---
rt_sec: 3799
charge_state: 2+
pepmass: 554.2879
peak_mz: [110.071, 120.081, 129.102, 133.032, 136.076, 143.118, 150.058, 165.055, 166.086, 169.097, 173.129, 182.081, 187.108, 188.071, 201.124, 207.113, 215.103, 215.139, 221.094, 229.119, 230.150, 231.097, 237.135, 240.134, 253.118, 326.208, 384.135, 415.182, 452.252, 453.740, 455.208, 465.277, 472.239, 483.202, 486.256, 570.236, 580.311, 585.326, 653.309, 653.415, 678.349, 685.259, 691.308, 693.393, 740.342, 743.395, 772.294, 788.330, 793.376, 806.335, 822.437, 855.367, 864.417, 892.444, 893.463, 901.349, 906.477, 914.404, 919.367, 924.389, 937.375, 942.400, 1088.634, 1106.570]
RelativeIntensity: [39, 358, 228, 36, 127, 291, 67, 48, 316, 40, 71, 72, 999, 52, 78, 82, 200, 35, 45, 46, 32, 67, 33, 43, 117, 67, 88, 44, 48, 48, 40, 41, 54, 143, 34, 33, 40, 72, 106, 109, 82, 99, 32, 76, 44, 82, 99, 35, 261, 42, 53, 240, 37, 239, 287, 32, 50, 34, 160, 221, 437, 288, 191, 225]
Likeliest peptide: DVAEIQTKGF
Assignment confidence: confident
Other possibilities: none close
Molecular formula: C49H78N12O17
Precursor error: +0.4 ppm
Intensity explained: 28%
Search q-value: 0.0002
From protein: Leucine-rich repeat serine/threonine-protein kinase 2 (LRRK2, Q5S007)
Position in protein: 640-649
Precursor neutral mass: 1106.561 Da
Residues the ladder does not order: D1-V2, T7-G9
Fragment ions: 187.108 a2 | 120.081 immonium F | 166.086 y1 | 215.103 b2 | 693.393 y6 | 472.239 internal EIQT | 822.437 y7 | 452.252 y4 | 740.342 b7-NH3 | 415.182 b4 | 580.311 y5
Likely interfering peptide: AVMDHVSDSF (2+), giving 253.118 y2 | 653.309 b6 | 691.308 y6 | 806.335 y7 | 855.367 b8 | 937.375 y8 | 942.400 b9

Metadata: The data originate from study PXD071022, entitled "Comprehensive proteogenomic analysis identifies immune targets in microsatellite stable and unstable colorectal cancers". Organism of origin: Homo sapiens. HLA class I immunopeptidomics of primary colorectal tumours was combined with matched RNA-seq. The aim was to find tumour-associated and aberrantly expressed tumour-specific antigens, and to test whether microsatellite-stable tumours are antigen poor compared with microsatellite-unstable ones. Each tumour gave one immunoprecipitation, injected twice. Sample details: material: primary tumor tissue (large intestine); clinical group: colorectal adenocarcinoma; extract: HLA class I peptides (W6/32 immunoprecipitation). No protease was added before measurement. Mass spectrometer used: Orbitrap Ascend.